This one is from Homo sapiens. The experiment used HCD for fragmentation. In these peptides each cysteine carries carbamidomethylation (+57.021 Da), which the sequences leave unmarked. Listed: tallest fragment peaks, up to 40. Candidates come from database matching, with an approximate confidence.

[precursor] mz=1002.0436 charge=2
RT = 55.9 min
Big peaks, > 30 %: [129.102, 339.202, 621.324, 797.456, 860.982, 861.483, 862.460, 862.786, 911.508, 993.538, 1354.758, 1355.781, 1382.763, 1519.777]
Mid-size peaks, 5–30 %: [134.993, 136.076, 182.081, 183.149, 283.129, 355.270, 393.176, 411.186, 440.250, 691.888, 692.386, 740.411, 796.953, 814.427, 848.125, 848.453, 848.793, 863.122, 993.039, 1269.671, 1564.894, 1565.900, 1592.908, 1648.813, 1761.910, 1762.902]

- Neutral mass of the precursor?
  The value is 2002.073 Da, the product of (m/z − 1.00728) and 2.

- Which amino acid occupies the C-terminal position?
  Tyrosine, written Y.

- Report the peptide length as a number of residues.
  Length: 17 residues.

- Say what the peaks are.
  182.08 y1 +Y, 283.13 y2 +T, 411.19 y3 +Q, 621.32 y5 +PI, 848.45 y7 +NL, 1519.78 y13, 1648.81 y14 +E, 1761.91 y15 +L, 355.27 b3 +KLL, 1269.67 b11, 1382.76 b12 +L, 691.89 b12^2, 740.41 b13^2 +P, 1592.91 b14 +I, 796.95 b14^2, 860.98 b15^2 +Q, 911.51 b16^2 +T, 393.18 y3-H2O, 993.04 p-H2O^2, 993.54 p-NH3^2, 339.20 PIQ internal, 440.25 PIQT internal, 136.08 imm(Y), 692.39 b12^2 isotope, 797.46 b14^2 isotope, 861.48 b15^2 isotope, 1762.90 y15 isotope

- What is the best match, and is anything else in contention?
  KLLEGEESRINLPIQTY
Confidence in the match: 99%

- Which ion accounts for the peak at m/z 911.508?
  The signal at m/z 911.508 is annotated b16^2: the first 16 residues (KLLEGEESRINLPIQT), charge 2+.

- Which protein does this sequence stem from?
  Desmin (DES, P17661), residues 407 to 423.

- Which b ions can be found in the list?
  b3, b11, b12, b13, b14, b15 and b16.